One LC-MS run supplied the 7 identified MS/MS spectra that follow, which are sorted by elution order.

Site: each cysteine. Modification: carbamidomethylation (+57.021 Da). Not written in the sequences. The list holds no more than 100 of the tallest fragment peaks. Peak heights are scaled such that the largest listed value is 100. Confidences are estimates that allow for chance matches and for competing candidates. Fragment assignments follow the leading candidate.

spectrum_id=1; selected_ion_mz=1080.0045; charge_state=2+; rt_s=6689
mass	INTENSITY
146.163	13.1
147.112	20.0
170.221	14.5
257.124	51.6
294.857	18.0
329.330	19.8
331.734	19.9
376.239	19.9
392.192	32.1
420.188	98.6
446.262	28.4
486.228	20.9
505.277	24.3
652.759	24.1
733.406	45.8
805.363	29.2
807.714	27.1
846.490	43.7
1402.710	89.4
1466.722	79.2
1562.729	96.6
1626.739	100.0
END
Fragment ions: 147.112 is y1, 257.124 is b4, 392.192 is a5, 420.188 is b5, 446.262 is y4, 733.406 is y7, 805.363 is y15-NH3 2+, 846.490 is y8, 1402.710 is y14-CH4SO, 1466.722 is y14, 1562.729 is y15-CH4SO, 1626.739 is y15
Interpretation: GAGAYICGEETGM[+15.9949]ISSLEGLK - high, 90%
Backbone bonds with an ion: 8 of 20

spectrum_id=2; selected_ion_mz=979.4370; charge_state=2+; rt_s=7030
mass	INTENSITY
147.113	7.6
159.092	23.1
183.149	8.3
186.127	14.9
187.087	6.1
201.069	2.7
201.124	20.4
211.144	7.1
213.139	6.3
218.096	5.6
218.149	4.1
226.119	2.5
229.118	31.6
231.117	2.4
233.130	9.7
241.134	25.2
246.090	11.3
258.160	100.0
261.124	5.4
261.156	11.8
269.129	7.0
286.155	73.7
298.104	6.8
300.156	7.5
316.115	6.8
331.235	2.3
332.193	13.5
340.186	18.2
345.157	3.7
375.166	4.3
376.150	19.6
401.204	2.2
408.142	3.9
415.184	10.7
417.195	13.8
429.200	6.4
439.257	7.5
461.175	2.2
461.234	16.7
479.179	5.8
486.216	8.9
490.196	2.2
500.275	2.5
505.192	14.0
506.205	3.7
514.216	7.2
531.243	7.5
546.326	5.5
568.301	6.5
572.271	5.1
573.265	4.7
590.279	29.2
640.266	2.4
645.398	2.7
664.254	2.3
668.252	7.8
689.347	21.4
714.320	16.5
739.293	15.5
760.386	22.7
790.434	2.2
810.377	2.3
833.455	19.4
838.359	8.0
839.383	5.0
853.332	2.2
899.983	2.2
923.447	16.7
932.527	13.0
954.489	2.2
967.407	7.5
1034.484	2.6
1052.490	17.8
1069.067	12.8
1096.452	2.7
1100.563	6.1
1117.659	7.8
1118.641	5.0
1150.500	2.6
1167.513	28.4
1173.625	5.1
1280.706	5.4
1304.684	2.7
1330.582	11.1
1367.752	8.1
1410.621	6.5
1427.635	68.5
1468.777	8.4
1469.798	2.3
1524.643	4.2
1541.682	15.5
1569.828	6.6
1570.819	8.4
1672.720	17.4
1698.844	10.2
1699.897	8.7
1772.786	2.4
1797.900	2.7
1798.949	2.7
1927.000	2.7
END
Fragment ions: 147.113 is y1, 159.092 is Imm-W, 201.124 is int VE-CO, 218.096 is int MN-CO, 229.118 is int VE, 231.117 is int VM, 233.130 is int PY-CO, 246.090 is int MN, 258.160 is a2, 261.124 is int PY, 261.156 is y2, 286.155 is b2, 300.156 is int AVE, 332.193 is y3, 345.157 is int VMN, 375.166 is int NPY, 376.150 is int PYD, 408.142 is int YDE, 417.195 is b3, 429.200 is int AVEE, 461.234 is y4, 479.179 is int DEYA, 490.196 is int NPYD, 505.192 is int PYDE, 506.205 is int MNPY, 514.216 is b4-NH3, 531.243 is b4, 572.271 is y5-H2O, 590.279 is y5, 668.252 is int PYDEY, 689.347 is y6, 714.320 is y12 2+, 739.293 is int PYDEYA, 760.386 is y7, 923.447 is y8, 1034.484 is y9-H2O, 1052.490 is y9, 1150.500 is y10-NH3, 1167.513 is y10, 1330.582 is y11, 1427.635 is y12, 1524.643 is y13-NH3, 1541.682 is y13, 1672.720 is y14
Interpretation: WVMNPYDEYAVEEANK - very high, 99%
Backbone bonds with an ion: 14 of 15

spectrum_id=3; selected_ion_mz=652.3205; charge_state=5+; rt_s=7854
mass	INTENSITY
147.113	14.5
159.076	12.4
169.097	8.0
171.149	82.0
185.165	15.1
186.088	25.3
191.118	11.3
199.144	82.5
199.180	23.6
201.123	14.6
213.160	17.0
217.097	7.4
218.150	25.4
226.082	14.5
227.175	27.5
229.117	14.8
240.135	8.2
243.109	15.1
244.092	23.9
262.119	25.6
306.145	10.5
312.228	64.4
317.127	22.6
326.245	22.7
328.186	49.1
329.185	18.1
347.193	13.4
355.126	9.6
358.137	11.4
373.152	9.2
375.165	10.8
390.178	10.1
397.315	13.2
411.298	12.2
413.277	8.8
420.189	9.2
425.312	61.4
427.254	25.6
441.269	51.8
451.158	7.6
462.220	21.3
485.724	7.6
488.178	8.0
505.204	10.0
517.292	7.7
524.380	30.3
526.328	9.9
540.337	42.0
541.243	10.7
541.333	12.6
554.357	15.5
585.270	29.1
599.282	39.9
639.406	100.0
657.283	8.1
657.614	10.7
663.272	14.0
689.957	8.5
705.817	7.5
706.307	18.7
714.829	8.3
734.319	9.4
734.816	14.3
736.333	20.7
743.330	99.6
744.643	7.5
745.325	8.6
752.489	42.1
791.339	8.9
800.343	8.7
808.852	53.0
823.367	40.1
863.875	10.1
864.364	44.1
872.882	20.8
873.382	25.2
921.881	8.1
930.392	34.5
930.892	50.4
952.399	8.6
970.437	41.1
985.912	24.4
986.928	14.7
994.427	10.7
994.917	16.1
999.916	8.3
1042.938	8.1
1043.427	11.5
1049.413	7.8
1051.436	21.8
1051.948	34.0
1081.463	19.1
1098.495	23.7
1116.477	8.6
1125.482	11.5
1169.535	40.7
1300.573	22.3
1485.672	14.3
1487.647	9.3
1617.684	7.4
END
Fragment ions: 147.113 is y1, 159.076 is int SA, 171.149 is a2, 185.165 is int VI-CO, 186.088 is int GQ, 199.144 is b2, 199.180 is int IL-CO, 201.123 is y2-NH3, 213.160 is int VI, 218.150 is y2, 227.175 is int IL, 229.117 is int DI, 243.109 is int NQ, 244.092 is int QD, 262.119 is int FN, 306.145 is int SAF, 312.228 is b3, 317.127 is int QMG, 326.245 is int VIL, 328.186 is int LVD, 329.185 is y3-H2O, 347.193 is y3, 358.137 is int NQD, 390.178 is int FNQ, 397.315 is a4, 420.189 is int SAFN, 425.312 is b4, 427.254 is int VDIV, 441.269 is int ILVD, 462.220 is y4, 485.724 is y8 2+, 505.204 is int FNQD, 524.380 is b5, 541.243 is y9-NH3 2+, 585.270 is y10 2+, 599.282 is y5, 639.406 is b6, 705.817 is y12-H2O 2+, 706.307 is y12-NH3 2+, 734.319 is y13-H2O 2+, 734.816 is y13-NH3 2+, 736.333 is y6, 743.330 is y13 2+, 752.489 is b7, 800.343 is y14-NH3 2+, 808.852 is y14 2+, 823.367 is y7, 863.875 is y15-H2O 2+, 864.364 is y15-NH3 2+, 872.882 is y15 2+, 873.382 is y15 2+ iso1, 921.881 is y16-NH3 2+, 930.392 is y16 2+, 930.892 is y16 2+ iso1, 970.437 is y8, 985.912 is y17-NH3 2+, 994.427 is y17 2+, 1042.938 is y18-NH3 2+, 1051.436 is y18 2+, 1081.463 is y9-NH3, 1098.495 is y9, 1116.477 is y19-NH3 2+, 1169.535 is y10, 1300.573 is y11
Interpretation: VVILVDIVSAFNQDQMGQMAQFSHHDEAK - very high, 99%
Backbone bonds with an ion: 23 of 28

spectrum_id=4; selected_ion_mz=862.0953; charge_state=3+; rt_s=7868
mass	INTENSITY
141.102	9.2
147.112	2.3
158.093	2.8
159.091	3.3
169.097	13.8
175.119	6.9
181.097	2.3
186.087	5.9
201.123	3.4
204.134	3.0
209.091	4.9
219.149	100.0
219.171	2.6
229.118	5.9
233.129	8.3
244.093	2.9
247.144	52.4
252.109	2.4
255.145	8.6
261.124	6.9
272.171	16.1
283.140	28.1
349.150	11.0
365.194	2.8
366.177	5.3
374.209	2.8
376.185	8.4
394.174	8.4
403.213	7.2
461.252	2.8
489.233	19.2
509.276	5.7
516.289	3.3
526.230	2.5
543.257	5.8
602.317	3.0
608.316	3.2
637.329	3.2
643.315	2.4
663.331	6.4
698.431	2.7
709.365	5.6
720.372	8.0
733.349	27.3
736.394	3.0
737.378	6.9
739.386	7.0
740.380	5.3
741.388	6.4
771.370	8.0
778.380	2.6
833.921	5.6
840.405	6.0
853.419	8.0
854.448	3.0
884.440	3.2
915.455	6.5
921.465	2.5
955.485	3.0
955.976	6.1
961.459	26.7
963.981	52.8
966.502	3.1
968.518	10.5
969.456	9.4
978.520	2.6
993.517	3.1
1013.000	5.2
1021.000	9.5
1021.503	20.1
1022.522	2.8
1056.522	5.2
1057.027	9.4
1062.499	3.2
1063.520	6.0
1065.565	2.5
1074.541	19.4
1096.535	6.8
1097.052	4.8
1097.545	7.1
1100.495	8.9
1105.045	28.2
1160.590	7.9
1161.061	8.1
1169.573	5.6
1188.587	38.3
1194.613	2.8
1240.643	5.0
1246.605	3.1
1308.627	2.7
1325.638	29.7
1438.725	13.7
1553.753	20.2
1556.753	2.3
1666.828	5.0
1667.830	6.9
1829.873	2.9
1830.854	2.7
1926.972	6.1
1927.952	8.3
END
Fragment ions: 141.102 is int PA-CO, 158.093 is y1-NH3, 169.097 is int PA, 175.119 is y1, 186.087 is int AN, 201.123 is int VE-CO, 219.149 is a2, 229.118 is int VE, 233.129 is int PY-CO, 247.144 is b2, 252.109 is int HN, 255.145 is y2-NH3, 261.124 is int PY, 272.171 is y2, 283.140 is int PAN, 365.194 is int LHN, 366.177 is int DLH, 374.209 is int PYL, 376.185 is b3, 403.213 is y3, 489.233 is int PYLD, 516.289 is y4, 543.257 is int PANPY, 602.317 is int PYLDL, 663.331 is y11 2+, 733.349 is y6, 833.921 is y14 2+, 915.455 is y15 2+, 961.459 is y8, 963.981 is y16 2+, 1021.000 is y17 2+, 1021.503 is y17 2+ iso1, 1056.522 is y18 2+, 1057.027 is y18 2+ iso1, 1074.541 is y9, 1096.535 is y19-NH3 2+, 1105.045 is y19 2+, 1161.061 is y20-NH3 2+, 1169.573 is y20 2+, 1188.587 is y10, 1308.627 is y11-NH3, 1325.638 is y11, 1438.725 is y12, 1553.753 is y13, 1666.828 is y14, 1667.830 is y14 iso1, 1926.972 is y16
Interpretation: FVEPANPYLDLHNLVEGCLMPR - very high, 99%
Backbone bonds with an ion: 18 of 21

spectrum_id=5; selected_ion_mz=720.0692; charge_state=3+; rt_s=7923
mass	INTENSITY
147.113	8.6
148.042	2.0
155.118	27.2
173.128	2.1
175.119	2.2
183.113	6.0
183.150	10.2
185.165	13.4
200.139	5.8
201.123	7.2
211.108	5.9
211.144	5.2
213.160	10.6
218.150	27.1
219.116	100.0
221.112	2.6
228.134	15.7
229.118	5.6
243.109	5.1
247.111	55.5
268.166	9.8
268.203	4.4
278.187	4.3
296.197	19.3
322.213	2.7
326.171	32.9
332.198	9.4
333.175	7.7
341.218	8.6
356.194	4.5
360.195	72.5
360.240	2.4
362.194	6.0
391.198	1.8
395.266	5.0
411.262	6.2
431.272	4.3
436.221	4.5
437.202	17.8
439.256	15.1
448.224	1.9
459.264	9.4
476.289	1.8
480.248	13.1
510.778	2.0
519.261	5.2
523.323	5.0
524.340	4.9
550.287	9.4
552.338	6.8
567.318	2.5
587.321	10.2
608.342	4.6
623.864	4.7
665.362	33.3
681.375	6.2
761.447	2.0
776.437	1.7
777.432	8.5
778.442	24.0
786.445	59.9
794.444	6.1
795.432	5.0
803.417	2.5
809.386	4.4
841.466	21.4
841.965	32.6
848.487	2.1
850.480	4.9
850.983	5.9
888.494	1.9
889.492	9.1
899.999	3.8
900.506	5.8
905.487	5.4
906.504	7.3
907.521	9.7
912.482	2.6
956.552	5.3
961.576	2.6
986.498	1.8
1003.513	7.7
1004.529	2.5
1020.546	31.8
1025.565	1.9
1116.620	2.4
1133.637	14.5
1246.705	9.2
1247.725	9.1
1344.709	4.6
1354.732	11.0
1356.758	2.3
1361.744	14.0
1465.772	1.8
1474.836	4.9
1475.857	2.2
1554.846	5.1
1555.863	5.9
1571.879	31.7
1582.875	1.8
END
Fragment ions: 147.113 is y1, 183.113 is b2-CH4SO, 183.150 is int PL-CO, 185.165 is int VI-CO, 200.139 is y2-H2O, 201.123 is y2-NH3, 211.144 is int PL, 213.160 is int VI, 218.150 is y2, 219.116 is a2, 228.134 is int VQ, 229.118 is int LD, 243.109 is int NQ, 247.111 is b2, 296.197 is b3-CH4SO, 326.171 is int PLD, 332.198 is a3, 333.175 is y3, 341.218 is int IVQ, 356.194 is int LNQ, 360.195 is b3, 391.198 is int KFD, 395.266 is b4-CH4SO, 439.256 is int PLDL, 459.264 is b4, 480.248 is y4, 510.778 is y9 2+, 523.323 is b5-CH4SO, 552.338 is int PLDLL, 567.318 is y10 2+, 587.321 is b5, 608.342 is y5, 623.864 is y11 2+, 665.362 is y6, 681.375 is y12 2+, 777.432 is y14-H2O 2+, 778.442 is y7, 786.445 is y14 2+, 841.466 is y15-H2O 2+, 841.965 is y15-NH3 2+, 848.487 is b8-CH4SO, 850.480 is y15 2+, 850.983 is y15 2+ iso1, 888.494 is y8-H2O, 889.492 is y8-NH3, 899.999 is y16 2+, 900.506 is y16 2+ iso1, 906.504 is y8, 912.482 is b8, 956.552 is y17 2+, 961.576 is b9-CH4SO, 1003.513 is y9-NH3, 1020.546 is y9, 1025.565 is b9, 1116.620 is y10-NH3, 1133.637 is y10, 1246.705 is y11, 1344.709 is y12-NH3, 1361.744 is y12, 1474.836 is y13, 1554.846 is y14-NH3, 1555.863 is y14-NH3 iso1, 1571.879 is y14
Interpretation: M[+15.9949]VIVQPLDLLNQIGKFDAK - very high, 99%
Backbone bonds with an ion: 17 of 18

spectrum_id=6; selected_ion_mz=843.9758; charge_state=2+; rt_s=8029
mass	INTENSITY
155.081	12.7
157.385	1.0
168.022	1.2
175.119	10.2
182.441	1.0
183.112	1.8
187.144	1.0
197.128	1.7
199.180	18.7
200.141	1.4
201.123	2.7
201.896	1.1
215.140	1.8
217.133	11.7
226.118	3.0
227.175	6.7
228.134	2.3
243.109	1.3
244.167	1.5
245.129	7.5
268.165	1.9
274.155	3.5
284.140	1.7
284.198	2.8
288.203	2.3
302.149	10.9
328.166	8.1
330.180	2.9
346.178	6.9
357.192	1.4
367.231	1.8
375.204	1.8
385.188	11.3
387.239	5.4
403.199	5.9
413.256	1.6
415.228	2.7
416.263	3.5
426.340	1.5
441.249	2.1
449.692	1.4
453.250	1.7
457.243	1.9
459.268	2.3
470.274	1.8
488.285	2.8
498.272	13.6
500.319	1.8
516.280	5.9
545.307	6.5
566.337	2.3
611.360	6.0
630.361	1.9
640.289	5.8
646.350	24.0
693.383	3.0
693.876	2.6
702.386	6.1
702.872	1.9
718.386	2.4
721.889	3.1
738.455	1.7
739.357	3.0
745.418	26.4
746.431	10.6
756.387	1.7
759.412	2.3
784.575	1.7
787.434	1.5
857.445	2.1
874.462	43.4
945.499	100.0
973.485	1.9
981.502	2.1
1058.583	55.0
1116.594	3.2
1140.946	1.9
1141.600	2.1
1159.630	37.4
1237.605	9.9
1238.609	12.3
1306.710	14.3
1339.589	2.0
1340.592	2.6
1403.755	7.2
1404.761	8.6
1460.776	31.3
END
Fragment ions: 155.081 is int GP, 175.119 is y1, 183.112 is int VT-H2O, 187.144 is int TL-CO, 197.128 is int TL-H2O, 199.180 is a2, 201.123 is int VT, 215.140 is int TL, 217.133 is int PF-CO, 227.175 is b2, 245.129 is int PF, 268.165 is int LGP, 284.198 is b3, 288.203 is y2, 302.149 is int GPF, 328.166 is int PFT-H2O, 346.178 is int PFT, 403.199 is int GPFT, 416.263 is y3, 545.307 is y4, 611.360 is b6-H2O, 646.350 is y5, 693.383 is y12-H2O 2+, 702.386 is y12 2+, 721.889 is y13-H2O 2+, 745.418 is y6, 787.434 is y14 2+, 857.445 is y7-NH3, 874.462 is y7, 945.499 is y8, 1058.583 is y9, 1159.630 is y10, 1306.710 is y11, 1403.755 is y12, 1404.761 is y12 iso1, 1460.776 is y13
Interpretation: ILGPFTLAEVTEQLR - very high, 99%
Backbone bonds with an ion: 14 of 14

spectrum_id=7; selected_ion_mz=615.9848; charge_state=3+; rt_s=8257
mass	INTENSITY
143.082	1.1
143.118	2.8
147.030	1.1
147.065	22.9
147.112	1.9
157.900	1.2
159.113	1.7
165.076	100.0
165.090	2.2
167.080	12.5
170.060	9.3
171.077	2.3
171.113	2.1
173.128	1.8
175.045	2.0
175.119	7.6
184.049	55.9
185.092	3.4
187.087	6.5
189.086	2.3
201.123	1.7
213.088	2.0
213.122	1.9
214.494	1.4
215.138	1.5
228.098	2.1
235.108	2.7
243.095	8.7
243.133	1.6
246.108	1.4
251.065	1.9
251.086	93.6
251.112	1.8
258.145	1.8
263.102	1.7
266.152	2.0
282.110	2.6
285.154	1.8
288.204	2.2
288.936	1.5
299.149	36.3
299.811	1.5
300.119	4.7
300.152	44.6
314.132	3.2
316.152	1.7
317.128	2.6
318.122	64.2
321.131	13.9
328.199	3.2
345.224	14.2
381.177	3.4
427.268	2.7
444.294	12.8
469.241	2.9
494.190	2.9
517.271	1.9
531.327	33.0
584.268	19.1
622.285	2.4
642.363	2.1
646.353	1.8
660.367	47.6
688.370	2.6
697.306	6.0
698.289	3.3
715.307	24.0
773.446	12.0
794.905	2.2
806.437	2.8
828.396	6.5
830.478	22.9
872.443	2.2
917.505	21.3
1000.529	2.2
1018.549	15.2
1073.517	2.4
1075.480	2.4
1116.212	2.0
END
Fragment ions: 175.119 is y1, 185.092 is a2, 213.088 is b2, 228.098 is int TSG-H2O, 246.108 is int TSG, 258.145 is int SGL, 282.110 is b3-H2O, 285.154 is int VNA, 288.204 is y2, 300.119 is b3, 316.152 is int ESV, 317.128 is int NAM, 328.199 is y3-NH3, 345.224 is y3, 381.177 is b4-H2O, 427.268 is y4-NH3, 444.294 is y4, 469.241 is int PSVNA, 531.327 is y5, 584.268 is b6, 642.363 is y6-H2O, 660.367 is y6, 697.306 is b7-H2O, 698.289 is b7-NH3, 715.307 is b7, 773.446 is y7, 828.396 is b8, 830.478 is y8, 917.505 is y9, 1018.549 is y10
Interpretation: DPSVNAMITSGLESVGIR - very high, 99%
Backbone bonds with an ion: 14 of 17

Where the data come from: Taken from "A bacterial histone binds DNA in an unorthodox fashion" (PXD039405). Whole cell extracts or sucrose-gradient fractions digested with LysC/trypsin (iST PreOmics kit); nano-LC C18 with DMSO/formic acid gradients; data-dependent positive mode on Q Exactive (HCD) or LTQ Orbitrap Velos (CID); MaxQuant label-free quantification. Sample details: organism: Bdellovibrio bacteriovorus; material: cells; extract: whole cell extract; method: Q Exactive, HCD, 120 min gradient. Protease: trypsin. These are HCD spectra.